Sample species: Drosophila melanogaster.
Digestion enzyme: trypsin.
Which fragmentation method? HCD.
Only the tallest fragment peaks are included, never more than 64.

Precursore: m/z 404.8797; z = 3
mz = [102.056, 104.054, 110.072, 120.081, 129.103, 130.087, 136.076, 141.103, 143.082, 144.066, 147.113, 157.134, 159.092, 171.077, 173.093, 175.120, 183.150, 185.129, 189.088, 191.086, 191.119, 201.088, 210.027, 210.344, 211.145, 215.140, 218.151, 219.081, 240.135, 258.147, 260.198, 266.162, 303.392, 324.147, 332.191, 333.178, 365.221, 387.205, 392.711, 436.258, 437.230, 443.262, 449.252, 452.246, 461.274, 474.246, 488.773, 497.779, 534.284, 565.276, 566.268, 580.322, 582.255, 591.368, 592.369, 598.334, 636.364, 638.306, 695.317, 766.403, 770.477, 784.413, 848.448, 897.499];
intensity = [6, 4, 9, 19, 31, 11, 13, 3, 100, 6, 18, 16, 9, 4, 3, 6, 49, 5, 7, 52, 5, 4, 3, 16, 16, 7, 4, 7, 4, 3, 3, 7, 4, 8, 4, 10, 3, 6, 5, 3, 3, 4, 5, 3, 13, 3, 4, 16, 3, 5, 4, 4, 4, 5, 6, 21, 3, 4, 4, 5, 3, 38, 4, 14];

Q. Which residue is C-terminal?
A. K (lysine).

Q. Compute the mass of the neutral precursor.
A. First m/z − 1.00728, then × 3: 1211.617 Da.

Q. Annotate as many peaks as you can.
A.
m/z 102.056: Imm-E
m/z 104.054: Imm-M
m/z 110.072: Imm-H
m/z 129.103: y1-18
m/z 130.087: y1-17
m/z 147.113: y1
m/z 159.092: Imm-W
m/z 191.086: a2
m/z 219.081: b2
m/z 258.147: y2-18
m/z 332.191: y8^3+
m/z 333.178: y3
m/z 392.711: y6^2+
m/z 437.230: int LWH
m/z 443.262: y4-18
m/z 449.252: y7^2+
m/z 452.246: int WHK
m/z 461.274: y4
m/z 488.773: y8-18^2+
m/z 497.779: y8^2+
m/z 534.284: int PLWH
m/z 580.322: y5-18
m/z 598.334: y5
m/z 766.403: y6-18
m/z 784.413: y6
m/z 897.499: y7

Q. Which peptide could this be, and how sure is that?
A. {"SMPLWHKGEK": 0.99}